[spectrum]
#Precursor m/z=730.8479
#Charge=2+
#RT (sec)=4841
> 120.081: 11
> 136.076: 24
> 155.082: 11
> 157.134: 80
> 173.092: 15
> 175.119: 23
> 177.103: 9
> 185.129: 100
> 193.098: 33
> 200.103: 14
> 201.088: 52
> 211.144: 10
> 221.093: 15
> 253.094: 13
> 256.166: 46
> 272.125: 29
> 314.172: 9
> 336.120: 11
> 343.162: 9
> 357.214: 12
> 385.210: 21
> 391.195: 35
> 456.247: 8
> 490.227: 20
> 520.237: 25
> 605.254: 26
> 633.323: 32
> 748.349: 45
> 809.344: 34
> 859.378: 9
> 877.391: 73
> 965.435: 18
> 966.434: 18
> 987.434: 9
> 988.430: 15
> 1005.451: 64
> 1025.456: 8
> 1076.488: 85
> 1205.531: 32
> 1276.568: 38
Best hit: ALAEAQEDLESER (confidence 0.99)
Calculated mass: 1459.6791 Da | Mass error: +1.5 ppm | Bond coverage: 10 of 12 | Taxon: Homo sapiens | Neutral mass: 1459.681 Da
Peak assignments:
| m/z | ion |
|---|---|
| 185.13 | b2 |
| 1076.49 | y9 |
| 157.13 | a2 |
| 877.39 | y7 |
| 1005.45 | y8 |
| 201.09 | internal AE |
| 256.17 | b3 |
| 748.35 | y6 |
| 1276.57 | y11 |
| 391.20 | y3 |
| 633.32 | y5 |
| 1205.53 | y10 |
| 272.13 | internal AEA |
| 520.24 | y4 |
| 175.12 | y1 |
| 385.21 | b4 |
| 173.09 | internal AE-CO |
| 988.43 | y8-NH3 |
| 200.10 | internal AQ |
| 357.21 | a4 |
| 987.43 | y8-H2O |
| 859.38 | y7-H2O |
| 314.17 | internal LAE |
| 456.25 | b5 |

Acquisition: The sample is from Homo sapiens. Conditions of this sample: material: colorectal tissue, microdissected cells (FFPE); clinical group: adenoma. The fragments were produced by HCD.